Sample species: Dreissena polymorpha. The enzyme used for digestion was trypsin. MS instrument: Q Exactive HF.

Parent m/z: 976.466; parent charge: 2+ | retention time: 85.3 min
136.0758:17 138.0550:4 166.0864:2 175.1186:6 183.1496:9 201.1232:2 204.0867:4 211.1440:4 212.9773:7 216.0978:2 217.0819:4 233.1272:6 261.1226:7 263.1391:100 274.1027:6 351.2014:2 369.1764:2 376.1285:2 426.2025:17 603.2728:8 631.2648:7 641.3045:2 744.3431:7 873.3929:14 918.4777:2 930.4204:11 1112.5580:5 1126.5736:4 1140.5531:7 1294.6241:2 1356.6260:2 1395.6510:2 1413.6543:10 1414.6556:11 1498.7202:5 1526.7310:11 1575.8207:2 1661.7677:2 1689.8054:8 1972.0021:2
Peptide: TMHGGFLEGPISEGIYPF [0.99]
Modifications: none
Monoisotopic mass: 1950.9186 Da
Explained intensity: 84%
Specificity: one end was not made by the enzyme
Stretches of unproven order: T1-F6, P10-I11, S12-E13
Marked peaks: Y immonium = 136.0758; y(1) = 166.0864; internal-PI-CO = 183.1496; internal-IS = 201.1232; internal-PI = 211.1440; internal-SE = 217.0819; internal-YP-CO = 233.1272; internal-YP = 261.1226; y(2) = 263.1391; internal-SEG = 274.1027; y(3) = 426.2025; a(6) = 603.2728; b(6) = 631.2648; b(7) = 744.3431; b(8) = 873.3929; b(9) = 930.4204; a(11) = 1112.5580; b(11) = 1140.5531; b(13) = 1356.6260; b(14) = 1413.6543; b(14) 13C = 1414.6556; b(15) = 1526.7310; b(16) = 1689.8054